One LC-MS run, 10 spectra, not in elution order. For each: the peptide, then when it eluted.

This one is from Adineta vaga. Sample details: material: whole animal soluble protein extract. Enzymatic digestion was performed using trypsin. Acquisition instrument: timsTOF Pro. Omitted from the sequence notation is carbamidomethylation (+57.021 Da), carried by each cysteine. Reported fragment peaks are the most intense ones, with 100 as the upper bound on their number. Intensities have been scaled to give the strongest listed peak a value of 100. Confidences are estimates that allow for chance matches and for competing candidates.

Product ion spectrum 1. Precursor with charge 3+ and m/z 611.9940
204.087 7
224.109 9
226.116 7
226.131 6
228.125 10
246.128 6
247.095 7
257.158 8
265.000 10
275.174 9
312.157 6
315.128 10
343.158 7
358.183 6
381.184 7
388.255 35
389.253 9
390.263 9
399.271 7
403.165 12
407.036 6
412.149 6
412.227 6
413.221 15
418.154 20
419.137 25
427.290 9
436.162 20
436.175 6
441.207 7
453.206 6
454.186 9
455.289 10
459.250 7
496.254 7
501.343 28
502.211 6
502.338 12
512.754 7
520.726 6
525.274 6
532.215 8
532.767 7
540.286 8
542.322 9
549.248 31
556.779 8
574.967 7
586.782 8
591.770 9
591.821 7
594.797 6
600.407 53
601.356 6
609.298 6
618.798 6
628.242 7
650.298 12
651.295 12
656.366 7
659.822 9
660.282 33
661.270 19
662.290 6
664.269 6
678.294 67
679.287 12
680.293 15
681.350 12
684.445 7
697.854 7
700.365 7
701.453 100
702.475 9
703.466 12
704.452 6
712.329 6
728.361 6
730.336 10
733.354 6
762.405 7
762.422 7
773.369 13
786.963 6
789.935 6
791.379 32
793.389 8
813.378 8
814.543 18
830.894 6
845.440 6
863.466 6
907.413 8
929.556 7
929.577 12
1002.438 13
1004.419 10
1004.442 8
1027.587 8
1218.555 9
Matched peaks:
275.174	y2
388.255	y3
501.343	y4
600.407	y5
701.453	y6
814.543	y7
929.577	y8
436.162	b3
549.248	b4
678.294	b5
791.379	b6
418.154	b3-H2O
419.137	b3-NH3
532.215	b4-NH3
660.282	b5-H2O
661.270	b5-NH3
773.369	b6-H2O
1002.438	b8-H2O
650.298	a5
403.165	int. CLE
427.290	int. LTVL
Top hit: QFCLELNDLTVLLQK (0.99)
RT: 94.4 min

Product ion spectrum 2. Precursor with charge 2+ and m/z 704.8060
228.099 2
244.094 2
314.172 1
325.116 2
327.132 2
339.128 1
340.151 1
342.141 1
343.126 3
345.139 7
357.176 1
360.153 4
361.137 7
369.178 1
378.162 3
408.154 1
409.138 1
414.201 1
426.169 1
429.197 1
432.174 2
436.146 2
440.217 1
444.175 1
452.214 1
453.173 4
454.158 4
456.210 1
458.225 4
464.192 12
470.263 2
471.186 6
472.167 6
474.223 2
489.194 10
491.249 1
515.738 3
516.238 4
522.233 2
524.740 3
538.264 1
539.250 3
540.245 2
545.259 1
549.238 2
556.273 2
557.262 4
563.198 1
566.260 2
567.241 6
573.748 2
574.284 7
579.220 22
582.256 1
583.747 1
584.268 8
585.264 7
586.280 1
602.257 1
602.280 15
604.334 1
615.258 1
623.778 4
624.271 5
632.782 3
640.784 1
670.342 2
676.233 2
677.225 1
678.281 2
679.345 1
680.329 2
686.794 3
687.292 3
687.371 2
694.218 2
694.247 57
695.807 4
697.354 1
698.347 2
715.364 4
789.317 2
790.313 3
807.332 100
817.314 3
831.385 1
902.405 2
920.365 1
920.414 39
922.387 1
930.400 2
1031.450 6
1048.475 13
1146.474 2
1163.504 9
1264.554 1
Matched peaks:
464.192	y3
579.220	y4
694.247	y5
807.332	y6
920.414	y7
1048.475	y8
524.740	y8++
1163.504	y9
582.256	y9++
1264.554	y10
632.782	y10++
361.137	b4
489.194	b5
602.280	b6
715.364	b7
676.233	y5-H2O
677.225	y5-NH3
789.317	y6-H2O
790.313	y6-NH3
902.405	y7-H2O
1031.450	y8-NH3
515.738	y8-H2O++
1146.474	y9-NH3
573.748	y9-NH3++
623.778	y10-H2O++
624.271	y10-NH3++
228.099	b3-H2O
343.126	b4-H2O
471.186	b5-H2O
472.167	b5-NH3
584.268	b6-H2O
697.354	b7-H2O
698.347	b7-NH3
574.284	a6
687.371	a7
695.807	p-H2O++
244.094	int. DQ
327.132	int. TDQ-H2O
345.139	int. TDQ
357.176	int. DQI
432.174	int. STDQ
458.225	int. TDQI
470.263	int. DQIL
Top hit: GSTDQILDDCER (0.99)
RT: 30.8 min

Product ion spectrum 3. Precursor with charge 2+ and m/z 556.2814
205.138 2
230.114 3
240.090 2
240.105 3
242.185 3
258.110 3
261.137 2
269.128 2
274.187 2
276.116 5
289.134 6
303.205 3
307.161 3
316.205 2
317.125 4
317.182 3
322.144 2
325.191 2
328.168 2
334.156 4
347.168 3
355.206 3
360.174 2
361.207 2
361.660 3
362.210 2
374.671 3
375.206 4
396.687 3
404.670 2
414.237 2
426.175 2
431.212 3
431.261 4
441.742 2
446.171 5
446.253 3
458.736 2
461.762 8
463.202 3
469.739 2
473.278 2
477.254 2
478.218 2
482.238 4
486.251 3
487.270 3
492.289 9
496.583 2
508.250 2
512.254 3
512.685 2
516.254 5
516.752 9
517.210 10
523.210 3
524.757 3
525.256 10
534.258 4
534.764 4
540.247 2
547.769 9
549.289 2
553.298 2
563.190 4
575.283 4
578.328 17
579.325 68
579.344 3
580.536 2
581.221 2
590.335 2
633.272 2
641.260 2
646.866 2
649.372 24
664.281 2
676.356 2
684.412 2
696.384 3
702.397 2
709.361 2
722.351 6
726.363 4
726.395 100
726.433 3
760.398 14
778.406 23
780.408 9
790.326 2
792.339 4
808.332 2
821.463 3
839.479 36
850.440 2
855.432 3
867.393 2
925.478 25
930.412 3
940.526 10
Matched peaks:
303.205	y3
431.261	y4
578.328	y5
649.372	y6
325.191	y6++
778.406	y7
925.478	y8
334.156	b2
463.202	b3
414.237	y4-NH3
760.398	y7-H2O
792.339	b6-NH3
547.769	p-NH3++
375.206	int. FQV
Top hit: WFEAFQVGK (0.99)
RT: 62.1 min

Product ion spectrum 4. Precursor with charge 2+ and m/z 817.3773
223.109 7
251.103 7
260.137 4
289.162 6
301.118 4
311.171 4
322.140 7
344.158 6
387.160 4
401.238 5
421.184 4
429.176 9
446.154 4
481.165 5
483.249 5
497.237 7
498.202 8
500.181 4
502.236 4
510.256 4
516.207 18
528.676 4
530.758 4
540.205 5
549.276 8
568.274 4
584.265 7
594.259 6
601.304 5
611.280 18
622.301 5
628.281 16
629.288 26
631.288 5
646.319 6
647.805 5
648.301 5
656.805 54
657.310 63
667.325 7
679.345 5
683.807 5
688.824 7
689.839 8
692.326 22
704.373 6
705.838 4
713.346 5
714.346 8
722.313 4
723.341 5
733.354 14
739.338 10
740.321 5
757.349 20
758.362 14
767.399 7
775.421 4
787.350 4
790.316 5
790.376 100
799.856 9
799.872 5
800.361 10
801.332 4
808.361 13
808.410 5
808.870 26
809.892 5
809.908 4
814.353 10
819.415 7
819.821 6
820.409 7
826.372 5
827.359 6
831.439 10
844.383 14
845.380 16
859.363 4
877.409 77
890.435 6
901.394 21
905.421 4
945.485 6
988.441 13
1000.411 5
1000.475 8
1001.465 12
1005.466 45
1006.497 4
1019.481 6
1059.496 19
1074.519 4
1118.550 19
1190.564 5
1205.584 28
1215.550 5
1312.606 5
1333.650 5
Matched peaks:
549.276	y4
790.376	y7
877.409	y8
1005.466	y9
1118.550	y10
1205.584	y11
1333.650	y12
667.325	y12++
301.118	b3
429.176	b4
516.207	b5
629.288	b6
757.349	b7
844.383	b8
988.441	y9-NH3
498.202	b5-H2O
611.280	b6-H2O
739.338	b7-H2O
740.321	b7-NH3
826.372	b8-H2O
827.359	b8-NH3
808.870	p-NH3++
344.158	int. QQS
845.380	b8 isotope
Top hit: GDQQSLQSPGSCLEK (0.98)
RT: 29.0 min

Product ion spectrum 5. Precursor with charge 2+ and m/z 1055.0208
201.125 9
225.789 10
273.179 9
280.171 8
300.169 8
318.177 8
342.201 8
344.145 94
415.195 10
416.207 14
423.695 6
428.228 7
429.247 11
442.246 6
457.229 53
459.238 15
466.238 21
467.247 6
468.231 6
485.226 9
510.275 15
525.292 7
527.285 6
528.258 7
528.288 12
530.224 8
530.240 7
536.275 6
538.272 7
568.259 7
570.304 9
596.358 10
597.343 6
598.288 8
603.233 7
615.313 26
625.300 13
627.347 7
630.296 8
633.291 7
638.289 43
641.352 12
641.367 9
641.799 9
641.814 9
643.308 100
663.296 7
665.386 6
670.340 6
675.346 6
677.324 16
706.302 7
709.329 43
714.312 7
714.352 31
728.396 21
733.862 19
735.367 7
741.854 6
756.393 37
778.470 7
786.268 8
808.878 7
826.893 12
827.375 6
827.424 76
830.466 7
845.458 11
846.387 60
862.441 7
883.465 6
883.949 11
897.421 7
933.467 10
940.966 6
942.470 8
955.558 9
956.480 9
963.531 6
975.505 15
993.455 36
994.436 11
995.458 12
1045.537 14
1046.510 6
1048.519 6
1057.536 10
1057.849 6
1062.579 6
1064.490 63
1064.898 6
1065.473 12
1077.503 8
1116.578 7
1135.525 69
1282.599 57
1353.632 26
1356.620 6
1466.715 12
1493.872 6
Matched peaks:
466.238	y3
638.289	y5
709.329	y6
846.387	y7
993.455	y8
1064.490	y9
1135.525	y10
568.259	y10++
1282.599	y11
641.799	y11++
1353.632	y12
677.324	y12++
1466.715	y13
733.862	y13++
826.893	y14++
940.966	y16++
344.145	b3
457.229	b4
643.308	b5
756.393	b6
827.424	b7
1045.537	b9
1116.578	b10
633.291	y11-NH3++
625.300	b5-H2O
956.480	b8-H2O
201.125	a2
615.313	a5
728.396	a6
1046.510	p-NH3++
300.169	int. LW
342.201	int. LDL
415.195	int. DLW
Top hit: DLDLWLAFAAFHAGDYQR (0.99)
RT: 96.3 min

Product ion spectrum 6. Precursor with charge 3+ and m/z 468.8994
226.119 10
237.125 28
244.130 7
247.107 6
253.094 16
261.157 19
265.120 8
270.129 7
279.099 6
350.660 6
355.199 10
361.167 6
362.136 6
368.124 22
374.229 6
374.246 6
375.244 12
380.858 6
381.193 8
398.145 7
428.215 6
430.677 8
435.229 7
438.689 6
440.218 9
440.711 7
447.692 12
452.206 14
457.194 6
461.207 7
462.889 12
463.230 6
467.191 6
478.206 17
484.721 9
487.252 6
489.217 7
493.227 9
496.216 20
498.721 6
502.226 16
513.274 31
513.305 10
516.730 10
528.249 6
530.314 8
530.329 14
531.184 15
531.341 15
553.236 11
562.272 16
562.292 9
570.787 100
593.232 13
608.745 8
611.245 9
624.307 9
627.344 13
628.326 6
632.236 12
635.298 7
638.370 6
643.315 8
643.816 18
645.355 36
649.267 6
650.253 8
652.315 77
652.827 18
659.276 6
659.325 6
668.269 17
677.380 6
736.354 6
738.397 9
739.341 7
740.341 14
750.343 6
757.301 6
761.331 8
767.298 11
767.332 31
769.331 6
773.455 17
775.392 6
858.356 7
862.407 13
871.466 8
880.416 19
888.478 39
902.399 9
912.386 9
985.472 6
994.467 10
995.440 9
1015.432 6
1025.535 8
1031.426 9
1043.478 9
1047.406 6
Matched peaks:
261.157	y2
374.246	y3
530.329	y5
645.355	y6
773.455	y7
888.478	y8
1025.535	y9
513.274	y9++
570.787	y10++
380.858	y10+++
652.315	y11++
265.120	b2
632.236	b5
1031.426	b9
244.130	y2-NH3
513.305	y5-NH3
627.344	y6-H2O
628.326	y6-NH3
871.466	y8-NH3
562.272	y10-NH3++
643.315	y11-H2O++
643.816	y11-NH3++
247.107	b2-H2O
362.136	b3-H2O
237.125	a2
462.889	p-H2O+++
253.094	int. DH
279.099	int. YD
496.216	int. DHDK
531.184	int. YDHD
Top hit: TYDHDKDGVINK (0.99)
RT: 7.6 min

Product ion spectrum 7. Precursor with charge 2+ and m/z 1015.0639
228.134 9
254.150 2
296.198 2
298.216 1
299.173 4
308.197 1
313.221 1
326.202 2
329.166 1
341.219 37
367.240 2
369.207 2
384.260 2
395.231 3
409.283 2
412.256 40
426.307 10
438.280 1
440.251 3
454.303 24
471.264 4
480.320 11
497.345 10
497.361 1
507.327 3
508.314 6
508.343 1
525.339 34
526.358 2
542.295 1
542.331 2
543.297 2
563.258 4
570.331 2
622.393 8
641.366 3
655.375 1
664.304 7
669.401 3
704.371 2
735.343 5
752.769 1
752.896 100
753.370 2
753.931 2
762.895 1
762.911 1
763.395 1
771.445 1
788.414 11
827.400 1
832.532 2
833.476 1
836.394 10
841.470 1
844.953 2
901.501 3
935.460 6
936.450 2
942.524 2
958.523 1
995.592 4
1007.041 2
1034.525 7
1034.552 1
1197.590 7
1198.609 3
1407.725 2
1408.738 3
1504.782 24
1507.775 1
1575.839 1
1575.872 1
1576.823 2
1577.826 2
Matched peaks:
563.258	y4
664.304	y5
735.343	y6
836.394	y7
935.460	y8
1034.525	y9
1197.590	y10
1407.725	y12
704.371	y12++
1504.782	y13
752.896	y13++
1575.839	y14
788.414	y14++
844.953	y15++
901.501	y16++
958.523	y17++
228.134	b2
341.219	b3
454.303	b4
525.339	b5
622.393	b6
832.532	b8
995.592	b9
507.327	b5-H2O
508.314	b5-NH3
313.221	a3
426.307	a4
497.345	a5
308.197	int. PPL
412.256	int. NLIA
570.331	int. PPLYV
669.401	int. PPLYVV
1408.738	y12 isotope
Top hit: INLIAPPLYVVTATCLDR (0.99)
RT: 91.8 min

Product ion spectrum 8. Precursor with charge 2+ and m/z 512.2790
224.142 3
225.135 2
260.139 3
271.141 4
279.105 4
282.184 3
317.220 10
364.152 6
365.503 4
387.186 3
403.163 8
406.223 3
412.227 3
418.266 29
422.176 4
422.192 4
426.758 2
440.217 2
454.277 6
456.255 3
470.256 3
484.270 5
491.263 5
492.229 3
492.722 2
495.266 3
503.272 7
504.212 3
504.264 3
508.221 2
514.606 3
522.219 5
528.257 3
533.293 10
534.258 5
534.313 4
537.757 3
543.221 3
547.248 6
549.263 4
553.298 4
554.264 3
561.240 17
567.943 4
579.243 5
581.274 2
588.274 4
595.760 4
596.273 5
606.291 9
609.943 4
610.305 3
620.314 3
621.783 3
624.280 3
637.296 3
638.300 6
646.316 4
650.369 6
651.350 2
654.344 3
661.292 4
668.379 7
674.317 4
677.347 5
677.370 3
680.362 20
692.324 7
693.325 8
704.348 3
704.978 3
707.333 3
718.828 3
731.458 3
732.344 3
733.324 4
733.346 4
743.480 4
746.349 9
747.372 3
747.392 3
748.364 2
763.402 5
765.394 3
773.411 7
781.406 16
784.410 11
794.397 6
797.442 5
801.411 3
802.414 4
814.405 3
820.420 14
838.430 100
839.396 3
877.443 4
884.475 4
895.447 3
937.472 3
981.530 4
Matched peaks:
317.220	y3
418.266	y4
533.293	y5
680.362	y6
781.406	y7
838.430	y8
491.263	b5
606.291	b6
707.333	b7
877.443	b9
763.402	y7-H2O
820.420	y8-H2O
225.135	b3-H2O
588.274	b6-H2O
746.349	b8-H2O
503.272	p-H2O++
364.152	int. TFD
387.186	int. DTGL
Top hit: GKGTFDTGLK (0.99)
RT: 12.7 min

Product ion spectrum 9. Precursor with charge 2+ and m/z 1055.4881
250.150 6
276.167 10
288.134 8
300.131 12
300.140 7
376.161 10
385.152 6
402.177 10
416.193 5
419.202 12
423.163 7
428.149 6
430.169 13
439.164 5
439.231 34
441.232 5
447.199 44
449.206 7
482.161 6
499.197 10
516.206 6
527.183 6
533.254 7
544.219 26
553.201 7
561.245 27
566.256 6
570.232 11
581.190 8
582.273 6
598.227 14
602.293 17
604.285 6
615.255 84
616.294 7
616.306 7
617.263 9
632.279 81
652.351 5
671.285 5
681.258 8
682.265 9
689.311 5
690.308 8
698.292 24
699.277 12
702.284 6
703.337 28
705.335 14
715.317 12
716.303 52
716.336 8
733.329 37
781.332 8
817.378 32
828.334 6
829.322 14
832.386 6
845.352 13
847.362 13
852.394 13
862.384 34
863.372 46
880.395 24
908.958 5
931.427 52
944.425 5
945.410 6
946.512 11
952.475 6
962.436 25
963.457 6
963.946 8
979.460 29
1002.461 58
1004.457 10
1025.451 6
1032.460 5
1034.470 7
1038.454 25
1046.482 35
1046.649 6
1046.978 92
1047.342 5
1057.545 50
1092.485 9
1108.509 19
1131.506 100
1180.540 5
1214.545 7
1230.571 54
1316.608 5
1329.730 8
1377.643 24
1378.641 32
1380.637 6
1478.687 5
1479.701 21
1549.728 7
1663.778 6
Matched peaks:
276.167	y2
439.231	y3
602.293	y4
703.337	y5
817.378	y6
931.427	y7
1002.461	y8
1131.506	y9
566.256	y9++
1230.571	y10
1377.643	y11
1478.687	y12
1549.728	y13
1663.778	y14
832.386	y14++
300.131	b3
447.199	b4
561.245	b5
632.279	b6
733.329	b7
880.395	b8
979.460	b9
1108.509	b10
430.169	b4-NH3
544.219	b5-NH3
615.255	b6-NH3
715.317	b7-H2O
716.303	b7-NH3
862.384	b8-H2O
863.372	b8-NH3
962.436	b9-NH3
419.202	a4
604.285	a6
705.335	a7
852.394	a8
1046.482	p-H2O++
1046.978	p-NH3++
376.161	int. NNF
1378.641	y11 isotope
Top hit: ANNFNATFVEANNTYYTR (0.99)
RT: 54.3 min

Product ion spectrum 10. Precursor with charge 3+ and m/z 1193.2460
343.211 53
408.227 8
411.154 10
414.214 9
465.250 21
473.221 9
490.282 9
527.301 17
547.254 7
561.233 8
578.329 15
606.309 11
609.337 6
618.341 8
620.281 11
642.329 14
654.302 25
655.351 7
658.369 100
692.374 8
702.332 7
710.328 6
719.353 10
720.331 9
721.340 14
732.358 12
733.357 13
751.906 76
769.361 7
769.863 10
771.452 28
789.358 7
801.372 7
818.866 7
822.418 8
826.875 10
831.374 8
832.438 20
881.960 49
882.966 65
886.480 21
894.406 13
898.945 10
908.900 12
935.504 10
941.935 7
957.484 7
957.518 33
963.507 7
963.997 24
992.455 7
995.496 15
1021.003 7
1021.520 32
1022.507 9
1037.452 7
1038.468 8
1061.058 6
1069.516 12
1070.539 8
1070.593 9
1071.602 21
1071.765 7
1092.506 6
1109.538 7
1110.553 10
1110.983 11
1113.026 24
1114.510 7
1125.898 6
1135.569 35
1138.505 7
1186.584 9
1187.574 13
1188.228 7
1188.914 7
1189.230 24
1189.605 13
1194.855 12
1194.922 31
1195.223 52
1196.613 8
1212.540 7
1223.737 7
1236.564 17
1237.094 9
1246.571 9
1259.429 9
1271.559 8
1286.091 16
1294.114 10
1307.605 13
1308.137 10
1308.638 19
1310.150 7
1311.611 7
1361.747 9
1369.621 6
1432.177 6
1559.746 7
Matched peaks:
343.211	y3
490.282	y4
658.369	y6
771.452	y7
886.480	y8
957.518	y9
1070.593	y10
609.337	y11++
751.906	y14++
881.960	y16++
963.507	y17++
1021.003	y18++
1070.539	y19++
414.214	b3
527.301	b4
642.329	b5
789.358	b6
1236.564	b10
1307.605	b11
1187.574	p-NH3+++
Top hit: NWLLDM(ox)YGNIAMVDYPYPTSFLADLPAFPAR (0.99)
RT: 100.6 min